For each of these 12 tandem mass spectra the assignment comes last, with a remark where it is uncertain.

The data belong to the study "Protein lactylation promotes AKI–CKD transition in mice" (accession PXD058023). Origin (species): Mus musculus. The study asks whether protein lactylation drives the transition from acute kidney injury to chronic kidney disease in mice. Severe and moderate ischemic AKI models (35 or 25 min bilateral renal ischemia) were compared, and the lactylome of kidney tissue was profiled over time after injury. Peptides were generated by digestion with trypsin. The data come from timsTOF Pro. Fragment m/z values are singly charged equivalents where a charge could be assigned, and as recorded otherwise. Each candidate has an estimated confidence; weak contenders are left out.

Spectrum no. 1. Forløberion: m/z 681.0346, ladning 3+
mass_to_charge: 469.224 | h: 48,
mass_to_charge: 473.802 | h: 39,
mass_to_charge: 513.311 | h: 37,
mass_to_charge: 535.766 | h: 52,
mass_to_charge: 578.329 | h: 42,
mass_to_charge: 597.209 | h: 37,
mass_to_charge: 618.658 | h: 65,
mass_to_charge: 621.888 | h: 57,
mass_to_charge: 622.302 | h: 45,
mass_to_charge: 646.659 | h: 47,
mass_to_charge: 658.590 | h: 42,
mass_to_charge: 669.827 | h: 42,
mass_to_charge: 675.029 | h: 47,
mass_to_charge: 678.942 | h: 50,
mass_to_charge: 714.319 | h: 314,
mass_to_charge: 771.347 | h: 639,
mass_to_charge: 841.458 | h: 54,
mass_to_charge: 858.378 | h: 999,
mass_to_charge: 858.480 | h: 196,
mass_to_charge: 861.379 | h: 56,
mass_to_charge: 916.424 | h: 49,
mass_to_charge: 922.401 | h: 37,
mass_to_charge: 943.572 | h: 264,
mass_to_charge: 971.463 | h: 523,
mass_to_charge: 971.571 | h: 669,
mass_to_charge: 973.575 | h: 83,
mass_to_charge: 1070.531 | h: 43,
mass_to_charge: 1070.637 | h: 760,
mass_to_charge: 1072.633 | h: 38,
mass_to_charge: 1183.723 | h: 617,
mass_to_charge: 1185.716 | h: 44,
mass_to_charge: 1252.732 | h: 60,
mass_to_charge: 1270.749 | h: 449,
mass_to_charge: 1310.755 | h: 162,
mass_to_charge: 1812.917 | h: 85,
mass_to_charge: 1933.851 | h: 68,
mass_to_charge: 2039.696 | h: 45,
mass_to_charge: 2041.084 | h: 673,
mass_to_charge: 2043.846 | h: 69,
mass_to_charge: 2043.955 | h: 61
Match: RPLYK(hib)NIVLSGGSTM(ox)FR
Confidence: 0.40
What each peak is: 469.224 (y3) | 714.319 (y6) | 771.347 (y7) | 858.378 (y8) | 971.463 (y9) | 1070.531 (y10) | 535.766 (y10²⁺) | 858.480 (b6) | 971.571 (b7) | 1070.637 (b8) | 1183.723 (b9) | 1270.749 (b10) | 841.458 (b6-NH3) | 1252.732 (b10-H2O) | 1310.755 (b11-NH3) | 943.572 (a7) | 675.029 (prec-H2O³⁺) | 2041.084 (prec)

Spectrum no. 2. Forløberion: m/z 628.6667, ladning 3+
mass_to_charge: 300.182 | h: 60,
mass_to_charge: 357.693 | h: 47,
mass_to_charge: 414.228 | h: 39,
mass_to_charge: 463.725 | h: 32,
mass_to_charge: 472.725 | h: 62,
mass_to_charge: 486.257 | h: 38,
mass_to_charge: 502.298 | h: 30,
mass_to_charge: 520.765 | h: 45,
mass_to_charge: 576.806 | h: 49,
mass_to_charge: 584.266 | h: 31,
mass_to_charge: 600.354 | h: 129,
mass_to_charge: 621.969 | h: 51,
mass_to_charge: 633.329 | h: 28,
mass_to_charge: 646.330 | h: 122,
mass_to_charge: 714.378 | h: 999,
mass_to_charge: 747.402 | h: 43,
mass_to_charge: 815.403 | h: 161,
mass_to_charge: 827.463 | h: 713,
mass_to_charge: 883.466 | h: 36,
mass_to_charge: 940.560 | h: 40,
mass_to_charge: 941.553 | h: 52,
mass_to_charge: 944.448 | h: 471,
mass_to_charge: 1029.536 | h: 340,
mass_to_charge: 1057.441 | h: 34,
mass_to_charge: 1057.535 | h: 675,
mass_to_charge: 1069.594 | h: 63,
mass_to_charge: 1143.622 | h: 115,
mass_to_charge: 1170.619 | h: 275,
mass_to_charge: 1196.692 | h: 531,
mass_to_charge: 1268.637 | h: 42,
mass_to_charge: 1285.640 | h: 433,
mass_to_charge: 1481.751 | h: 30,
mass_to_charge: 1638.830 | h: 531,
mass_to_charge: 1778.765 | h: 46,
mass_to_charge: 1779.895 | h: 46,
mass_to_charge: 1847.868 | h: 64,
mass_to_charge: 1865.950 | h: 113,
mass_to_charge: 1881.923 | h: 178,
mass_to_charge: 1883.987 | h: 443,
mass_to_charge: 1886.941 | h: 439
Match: GHYTIGK(cm)EIIDPVLDR
Confidence: 0.35
What each peak is: 502.298 (y4) | 300.182 (y5²⁺) | 714.378 (y6) | 357.693 (y6²⁺) | 827.463 (y7) | 414.228 (y7²⁺) | 940.560 (y8) | 1069.594 (y9) | 815.403 (b7) | 944.448 (b8) | 472.725 (b8²⁺) | 1057.535 (b9) | 1170.619 (b10) | 1285.640 (b11) | 1481.751 (b13) | 463.725 (b8-H2O²⁺) | 520.765 (b9-NH3²⁺) | 576.806 (b10-H2O²⁺) | 1268.637 (b11-NH3) | 1029.536 (a9) | 1883.987 (prec) | 486.257 (internal IGK(cm)E)

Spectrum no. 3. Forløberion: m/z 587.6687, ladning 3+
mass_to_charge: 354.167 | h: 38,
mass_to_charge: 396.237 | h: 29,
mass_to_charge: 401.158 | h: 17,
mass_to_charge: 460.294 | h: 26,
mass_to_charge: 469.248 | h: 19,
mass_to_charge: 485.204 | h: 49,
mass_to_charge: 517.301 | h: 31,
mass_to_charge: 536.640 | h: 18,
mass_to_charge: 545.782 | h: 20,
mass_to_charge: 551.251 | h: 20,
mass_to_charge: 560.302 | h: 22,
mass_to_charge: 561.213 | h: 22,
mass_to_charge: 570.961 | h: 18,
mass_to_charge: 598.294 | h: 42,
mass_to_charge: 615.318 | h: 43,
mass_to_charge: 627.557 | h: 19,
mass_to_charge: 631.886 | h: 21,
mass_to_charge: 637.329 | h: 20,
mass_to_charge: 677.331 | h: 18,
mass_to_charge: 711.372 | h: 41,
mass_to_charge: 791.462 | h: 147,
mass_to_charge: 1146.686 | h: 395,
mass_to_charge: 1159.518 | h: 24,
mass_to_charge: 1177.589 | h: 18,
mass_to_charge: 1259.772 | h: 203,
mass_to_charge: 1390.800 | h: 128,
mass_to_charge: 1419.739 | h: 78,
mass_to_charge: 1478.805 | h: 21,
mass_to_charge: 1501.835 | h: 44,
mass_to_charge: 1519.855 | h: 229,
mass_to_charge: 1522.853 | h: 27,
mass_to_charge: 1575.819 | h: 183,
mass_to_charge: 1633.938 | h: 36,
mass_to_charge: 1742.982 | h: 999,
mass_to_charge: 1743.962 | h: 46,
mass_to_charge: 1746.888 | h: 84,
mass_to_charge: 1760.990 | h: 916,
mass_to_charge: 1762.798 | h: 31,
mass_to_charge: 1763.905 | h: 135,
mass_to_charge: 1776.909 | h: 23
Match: QLEMILNKPGLK(hib)YK
Confidence: 0.40
What each peak is: 791.462 (y6) | 396.237 (y6²⁺) | 517.301 (y8²⁺) | 1146.686 (y9) | 1259.772 (y10) | 1390.800 (y11) | 1519.855 (y12) | 615.318 (b5) | 1501.835 (y12-H2O) | 354.167 (b3-NH3) | 485.204 (b4-NH3) | 598.294 (b5-NH3) | 711.372 (b6-NH3) | 1760.990 (prec)

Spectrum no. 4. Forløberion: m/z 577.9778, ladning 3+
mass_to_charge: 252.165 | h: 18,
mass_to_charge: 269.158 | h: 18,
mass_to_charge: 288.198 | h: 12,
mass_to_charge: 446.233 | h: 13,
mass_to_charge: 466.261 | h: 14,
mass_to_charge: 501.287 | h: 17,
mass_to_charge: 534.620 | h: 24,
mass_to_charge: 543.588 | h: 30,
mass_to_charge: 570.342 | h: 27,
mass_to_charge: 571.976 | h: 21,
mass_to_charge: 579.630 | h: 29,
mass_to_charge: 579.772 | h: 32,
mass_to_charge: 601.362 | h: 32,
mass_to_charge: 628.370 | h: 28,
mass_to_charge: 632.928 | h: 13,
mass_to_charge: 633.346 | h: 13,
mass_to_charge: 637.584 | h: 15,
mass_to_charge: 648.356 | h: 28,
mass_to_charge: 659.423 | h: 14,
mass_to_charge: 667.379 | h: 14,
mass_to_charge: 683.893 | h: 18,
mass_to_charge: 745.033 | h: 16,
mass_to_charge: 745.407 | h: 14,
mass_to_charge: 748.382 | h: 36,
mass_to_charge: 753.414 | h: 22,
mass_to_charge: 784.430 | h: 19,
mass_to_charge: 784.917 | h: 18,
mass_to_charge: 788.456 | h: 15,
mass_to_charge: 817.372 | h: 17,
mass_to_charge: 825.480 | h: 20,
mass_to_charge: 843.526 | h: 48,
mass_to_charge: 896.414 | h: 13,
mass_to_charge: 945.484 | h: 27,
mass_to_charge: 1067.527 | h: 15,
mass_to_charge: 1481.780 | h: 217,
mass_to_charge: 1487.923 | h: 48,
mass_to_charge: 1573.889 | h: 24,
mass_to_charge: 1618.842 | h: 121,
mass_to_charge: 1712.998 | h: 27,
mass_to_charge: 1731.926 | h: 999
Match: LHDAFFK(hib)WQTKPK
Confidence: 0.80
Could also be: LHDAFFKWQTKPK(hib) (confidence 0.05)
Species: Mus musculus
What each peak is under the best match: 601.362 (y5) | 501.287 (y7²⁺) | 648.356 (y9²⁺) | 1481.780 (y11) | 1618.842 (y12) | 945.484 (b7) | 571.976 (prec-H2O³⁺) | 1731.926 (prec)

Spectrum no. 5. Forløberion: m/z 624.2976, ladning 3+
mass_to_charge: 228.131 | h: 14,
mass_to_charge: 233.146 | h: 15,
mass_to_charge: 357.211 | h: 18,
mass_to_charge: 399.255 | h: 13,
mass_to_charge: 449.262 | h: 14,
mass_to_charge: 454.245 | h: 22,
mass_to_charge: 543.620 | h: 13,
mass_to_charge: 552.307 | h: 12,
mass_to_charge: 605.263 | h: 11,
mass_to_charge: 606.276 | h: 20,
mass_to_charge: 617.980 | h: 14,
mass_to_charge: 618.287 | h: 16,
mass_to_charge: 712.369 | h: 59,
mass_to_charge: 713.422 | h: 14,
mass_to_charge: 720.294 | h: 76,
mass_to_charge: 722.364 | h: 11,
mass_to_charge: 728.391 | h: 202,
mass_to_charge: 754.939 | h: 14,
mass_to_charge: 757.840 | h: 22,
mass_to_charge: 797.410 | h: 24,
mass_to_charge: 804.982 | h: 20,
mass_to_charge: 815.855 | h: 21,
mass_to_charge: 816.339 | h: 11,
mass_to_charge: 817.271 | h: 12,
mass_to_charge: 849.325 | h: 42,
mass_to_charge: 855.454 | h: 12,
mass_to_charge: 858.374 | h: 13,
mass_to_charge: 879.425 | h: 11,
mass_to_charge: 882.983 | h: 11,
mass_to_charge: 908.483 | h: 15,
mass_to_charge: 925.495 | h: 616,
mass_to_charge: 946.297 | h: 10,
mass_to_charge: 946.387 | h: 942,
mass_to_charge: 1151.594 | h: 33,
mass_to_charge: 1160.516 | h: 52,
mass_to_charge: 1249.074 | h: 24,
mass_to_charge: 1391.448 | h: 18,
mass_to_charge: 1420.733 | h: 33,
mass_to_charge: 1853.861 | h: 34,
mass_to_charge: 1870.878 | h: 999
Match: IKDPDAAK(hib)PEDWDER
Confidence: 0.40
What each peak is: 605.263 (y4) | 720.294 (y5) | 849.325 (y6) | 946.387 (y7) | 1160.516 (y8) | 757.840 (y12²⁺) | 357.211 (b3) | 925.495 (b8) | 1151.594 (b10) | 454.245 (b8-H2O²⁺) | 618.287 (prec-H2O³⁺) | 1870.878 (prec)

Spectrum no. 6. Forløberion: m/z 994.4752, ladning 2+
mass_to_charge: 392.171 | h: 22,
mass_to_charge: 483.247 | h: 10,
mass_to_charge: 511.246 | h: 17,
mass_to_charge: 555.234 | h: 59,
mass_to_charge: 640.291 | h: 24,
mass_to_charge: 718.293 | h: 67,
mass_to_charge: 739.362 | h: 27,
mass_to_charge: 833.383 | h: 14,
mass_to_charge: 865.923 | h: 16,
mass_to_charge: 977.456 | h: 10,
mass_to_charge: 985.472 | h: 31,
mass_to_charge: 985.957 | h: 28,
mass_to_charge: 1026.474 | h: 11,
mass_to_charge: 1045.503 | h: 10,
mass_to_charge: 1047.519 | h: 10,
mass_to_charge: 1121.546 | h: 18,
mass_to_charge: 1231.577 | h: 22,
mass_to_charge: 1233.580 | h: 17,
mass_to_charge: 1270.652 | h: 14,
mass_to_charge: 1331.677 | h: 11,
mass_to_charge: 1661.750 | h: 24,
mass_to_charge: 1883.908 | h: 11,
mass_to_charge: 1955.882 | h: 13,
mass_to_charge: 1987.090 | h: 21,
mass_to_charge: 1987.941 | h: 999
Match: EQGK(hib)EVGETLLYYGC(cam)R
Confidence: 0.35
What each peak is: 392.171 (y3) | 555.234 (y4) | 718.293 (y5) | 1045.503 (y8) | 1231.577 (y10) | 865.923 (y14²⁺) | 1270.652 (b11) | 511.246 (b4-H2O) | 640.291 (b5-H2O) | 739.362 (b6-H2O) | 1026.474 (b9-H2O) | 985.472 (prec-H2O²⁺) | 985.957 (prec-NH3²⁺) | 1987.941 (prec)

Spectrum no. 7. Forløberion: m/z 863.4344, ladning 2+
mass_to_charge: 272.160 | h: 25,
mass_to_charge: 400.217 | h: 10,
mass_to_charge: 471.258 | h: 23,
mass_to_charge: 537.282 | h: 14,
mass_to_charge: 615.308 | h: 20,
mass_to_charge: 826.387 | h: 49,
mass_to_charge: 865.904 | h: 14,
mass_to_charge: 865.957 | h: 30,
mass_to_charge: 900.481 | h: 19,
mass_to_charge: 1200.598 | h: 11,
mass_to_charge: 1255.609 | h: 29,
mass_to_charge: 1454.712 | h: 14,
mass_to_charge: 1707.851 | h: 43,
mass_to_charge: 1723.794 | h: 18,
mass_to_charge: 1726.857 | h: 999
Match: AK(lac)AGAGSATLSMAYAGAR
Confidence: 0.35
What each peak is: 537.282 (y5) | 826.387 (y8) | 1255.609 (y13) | 1454.712 (y16) | 272.160 (b2) | 400.217 (b4) | 471.258 (b5) | 615.308 (b7) | 900.481 (b10)

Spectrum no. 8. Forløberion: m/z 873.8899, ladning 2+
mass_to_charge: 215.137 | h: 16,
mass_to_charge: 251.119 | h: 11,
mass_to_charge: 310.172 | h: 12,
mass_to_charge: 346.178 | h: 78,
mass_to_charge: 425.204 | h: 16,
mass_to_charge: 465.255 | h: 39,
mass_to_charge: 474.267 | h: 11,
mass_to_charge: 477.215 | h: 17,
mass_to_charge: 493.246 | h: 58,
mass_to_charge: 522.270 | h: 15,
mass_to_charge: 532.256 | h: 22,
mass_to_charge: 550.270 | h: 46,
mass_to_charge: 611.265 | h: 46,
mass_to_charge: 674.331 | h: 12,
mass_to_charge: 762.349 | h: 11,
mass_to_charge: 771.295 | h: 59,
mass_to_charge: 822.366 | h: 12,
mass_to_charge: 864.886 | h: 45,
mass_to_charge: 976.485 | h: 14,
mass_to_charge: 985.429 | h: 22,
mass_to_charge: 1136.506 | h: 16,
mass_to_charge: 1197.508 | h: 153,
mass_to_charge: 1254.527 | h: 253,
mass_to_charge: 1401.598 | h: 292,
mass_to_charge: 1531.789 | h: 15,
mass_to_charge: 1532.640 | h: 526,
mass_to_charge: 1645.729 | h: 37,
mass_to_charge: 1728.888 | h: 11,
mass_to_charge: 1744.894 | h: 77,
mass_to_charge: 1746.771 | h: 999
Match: TIMFGPDK(hib)C(cam)GEDYK
Confidence: 0.90
Mods: hydroxyisobutyrylation on K8 and carbamidomethylation on C9
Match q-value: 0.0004
Residues whose order the peaks leave open: P6-D7, G10-E11, Y13-K14
What each peak is: 310.172 (y2) | 425.204 (y3) | 611.265 (y5) | 771.295 (y6) | 985.429 (y7) | 1197.508 (y9) | 1254.527 (y10) | 1401.598 (y11) | 1532.640 (y12) | 1645.729 (y13) | 215.137 (b2) | 346.178 (b3) | 493.246 (b4) | 550.270 (b5) | 762.349 (b7) | 976.485 (b8) | 1136.506 (b9) | 532.256 (b5-H2O) | 465.255 (a4) | 522.270 (a5) | 864.886 (prec-H2O²⁺) | 1746.771 (prec)

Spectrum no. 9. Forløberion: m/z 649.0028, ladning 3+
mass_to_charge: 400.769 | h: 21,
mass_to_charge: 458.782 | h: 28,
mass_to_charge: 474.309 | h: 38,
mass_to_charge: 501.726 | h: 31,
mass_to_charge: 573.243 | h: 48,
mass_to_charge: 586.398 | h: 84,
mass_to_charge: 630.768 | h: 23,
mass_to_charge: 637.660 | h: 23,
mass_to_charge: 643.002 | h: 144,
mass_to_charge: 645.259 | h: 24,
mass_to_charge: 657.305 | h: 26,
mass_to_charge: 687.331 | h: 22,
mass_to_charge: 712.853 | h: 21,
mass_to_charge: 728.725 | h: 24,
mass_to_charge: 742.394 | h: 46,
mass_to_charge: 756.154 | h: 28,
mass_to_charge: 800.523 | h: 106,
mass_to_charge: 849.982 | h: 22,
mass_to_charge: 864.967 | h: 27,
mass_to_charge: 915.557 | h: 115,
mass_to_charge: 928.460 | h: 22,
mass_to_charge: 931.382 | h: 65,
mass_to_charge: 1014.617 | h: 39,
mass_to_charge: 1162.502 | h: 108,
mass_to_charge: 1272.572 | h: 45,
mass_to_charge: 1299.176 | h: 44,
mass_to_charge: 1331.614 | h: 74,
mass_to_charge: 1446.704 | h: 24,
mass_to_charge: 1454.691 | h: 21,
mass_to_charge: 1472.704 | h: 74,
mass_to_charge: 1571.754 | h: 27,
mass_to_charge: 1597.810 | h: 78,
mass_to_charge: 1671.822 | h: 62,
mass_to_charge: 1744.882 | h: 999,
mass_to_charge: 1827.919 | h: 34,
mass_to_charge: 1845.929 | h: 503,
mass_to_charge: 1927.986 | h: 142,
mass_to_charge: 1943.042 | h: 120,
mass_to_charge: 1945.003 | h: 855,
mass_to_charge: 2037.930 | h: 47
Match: VTFDDHDTVDK(hib)IVVQK
Confidence: 0.90
Mods: hydroxyisobutyrylation on K11
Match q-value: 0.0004
Residues whose order the peaks leave open: D4-T8, V14-K16
What each peak is: 586.398 (y5) | 800.523 (y6) | 400.769 (y6²⁺) | 915.557 (y7) | 1014.617 (y8) | 1597.810 (y13) | 1744.882 (y14) | 1845.929 (y15) | 931.382 (b8) | 573.243 (b10²⁺) | 1472.704 (b12) | 1571.754 (b13) | 1827.919 (y15-H2O) | 1454.691 (b12-H2O) | 643.002 (prec-H2O³⁺) | 1945.003 (prec)

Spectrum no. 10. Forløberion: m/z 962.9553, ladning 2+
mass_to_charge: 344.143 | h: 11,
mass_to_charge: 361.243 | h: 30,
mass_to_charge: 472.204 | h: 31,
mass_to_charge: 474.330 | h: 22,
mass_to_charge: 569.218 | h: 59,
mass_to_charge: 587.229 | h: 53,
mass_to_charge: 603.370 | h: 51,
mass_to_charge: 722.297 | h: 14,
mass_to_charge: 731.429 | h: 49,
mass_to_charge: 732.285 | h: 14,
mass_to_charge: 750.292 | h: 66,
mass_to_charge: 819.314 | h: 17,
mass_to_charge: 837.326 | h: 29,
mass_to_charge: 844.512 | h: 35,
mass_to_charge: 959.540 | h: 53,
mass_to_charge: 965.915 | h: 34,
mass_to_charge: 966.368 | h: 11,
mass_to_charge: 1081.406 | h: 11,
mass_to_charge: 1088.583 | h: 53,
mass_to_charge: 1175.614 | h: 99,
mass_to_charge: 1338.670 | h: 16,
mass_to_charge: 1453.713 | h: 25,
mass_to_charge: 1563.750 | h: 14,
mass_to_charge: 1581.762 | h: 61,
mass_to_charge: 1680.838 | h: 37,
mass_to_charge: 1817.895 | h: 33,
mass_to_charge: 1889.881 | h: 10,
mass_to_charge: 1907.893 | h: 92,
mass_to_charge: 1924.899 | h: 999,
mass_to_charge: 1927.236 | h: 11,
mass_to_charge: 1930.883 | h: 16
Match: EDVQDYSEDLQEIK(hib)K
Confidence: 0.90
Mods: hydroxyisobutyrylation on K14
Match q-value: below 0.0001
Species: Mus musculus
Residues whose order the peaks leave open: E1-D2, K14-K15
What each peak is: 361.243 (y2) | 474.330 (y3) | 603.370 (y4) | 731.429 (y5) | 844.512 (y6) | 959.540 (y7) | 1088.583 (y8) | 1175.614 (y9) | 1338.670 (y10) | 1453.713 (y11) | 1581.762 (y12) | 1680.838 (y13) | 344.143 (b3) | 472.204 (b4) | 587.229 (b5) | 750.292 (b6) | 837.326 (b7) | 966.368 (b8) | 1563.750 (y12-H2O) | 569.218 (b5-H2O) | 732.285 (b6-H2O) | 819.314 (b7-H2O) | 722.297 (a6) | 1924.899 (prec)

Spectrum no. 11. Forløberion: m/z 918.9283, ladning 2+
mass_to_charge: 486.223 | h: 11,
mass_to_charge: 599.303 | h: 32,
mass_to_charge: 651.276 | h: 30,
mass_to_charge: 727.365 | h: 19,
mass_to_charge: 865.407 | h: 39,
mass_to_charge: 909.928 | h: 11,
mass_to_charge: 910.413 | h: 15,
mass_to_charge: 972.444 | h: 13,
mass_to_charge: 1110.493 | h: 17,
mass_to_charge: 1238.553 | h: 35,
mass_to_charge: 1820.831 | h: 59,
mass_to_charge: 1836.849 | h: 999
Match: LQDEIQNMK(hib)EEM(ox)AR
Confidence: 0.40
What each peak is: 651.276 (y5) | 865.407 (y6) | 1110.493 (y8) | 1238.553 (y9) | 486.223 (b4) | 599.303 (b5) | 727.365 (b6) | 972.444 (b8) | 909.928 (prec-H2O²⁺) | 910.413 (prec-NH3²⁺) | 1836.849 (prec)

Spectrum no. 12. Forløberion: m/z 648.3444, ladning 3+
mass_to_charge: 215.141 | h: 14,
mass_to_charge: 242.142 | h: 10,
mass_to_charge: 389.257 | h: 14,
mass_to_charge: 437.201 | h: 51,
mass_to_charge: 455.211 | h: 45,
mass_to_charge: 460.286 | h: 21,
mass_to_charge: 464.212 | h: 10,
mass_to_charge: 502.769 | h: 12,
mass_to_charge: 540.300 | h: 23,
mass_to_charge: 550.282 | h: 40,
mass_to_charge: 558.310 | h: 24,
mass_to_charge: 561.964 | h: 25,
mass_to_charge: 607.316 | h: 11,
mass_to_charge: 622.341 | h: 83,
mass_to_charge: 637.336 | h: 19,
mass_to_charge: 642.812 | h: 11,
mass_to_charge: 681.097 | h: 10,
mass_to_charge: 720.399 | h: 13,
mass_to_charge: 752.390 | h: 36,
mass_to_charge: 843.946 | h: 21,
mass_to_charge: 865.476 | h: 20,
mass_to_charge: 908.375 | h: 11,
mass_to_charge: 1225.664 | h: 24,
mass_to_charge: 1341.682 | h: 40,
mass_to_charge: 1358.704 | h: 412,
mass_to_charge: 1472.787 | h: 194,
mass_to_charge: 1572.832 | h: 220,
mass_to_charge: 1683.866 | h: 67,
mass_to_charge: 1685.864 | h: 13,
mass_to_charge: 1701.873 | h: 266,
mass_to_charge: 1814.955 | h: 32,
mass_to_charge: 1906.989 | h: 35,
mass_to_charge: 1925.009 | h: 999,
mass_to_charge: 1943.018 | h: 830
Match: QLETIDQLHLEYAK(hib)R
Confidence: 0.85
Mods: hydroxyisobutyrylation on K14
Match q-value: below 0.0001
Species: Mus musculus
Residues whose order the peaks leave open: T4-I5, L8-H9, E11-Y12, A13-R15
What each peak is: 460.286 (y3) | 752.390 (y5) | 865.476 (y6) | 558.310 (y8²⁺) | 622.341 (y9²⁺) | 1358.704 (y10) | 1572.832 (y12) | 1701.873 (y13) | 1814.955 (y14) | 1225.664 (y9-H2O) | 1341.682 (y10-NH3) | 1683.866 (y13-H2O) | 455.211 (b4-NH3) | 1943.018 (prec)